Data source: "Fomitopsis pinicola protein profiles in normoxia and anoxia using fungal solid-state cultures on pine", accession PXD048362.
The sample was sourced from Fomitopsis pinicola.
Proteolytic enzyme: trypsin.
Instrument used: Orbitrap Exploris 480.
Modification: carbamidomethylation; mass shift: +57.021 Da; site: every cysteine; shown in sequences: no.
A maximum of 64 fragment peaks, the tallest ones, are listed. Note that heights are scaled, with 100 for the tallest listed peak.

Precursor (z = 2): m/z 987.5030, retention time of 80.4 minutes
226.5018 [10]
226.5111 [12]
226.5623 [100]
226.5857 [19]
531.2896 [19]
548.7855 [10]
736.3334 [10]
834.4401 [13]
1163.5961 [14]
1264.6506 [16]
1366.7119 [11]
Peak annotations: y5 531.2896; y8 +GFV 834.4401; y11 +TVE 1163.5961; y12 +T 1264.6506
Interpretation: FAGGLYTTTVEGFVPTTGR (prob. 60%)
Precursor neutral mass: 1972.991 Da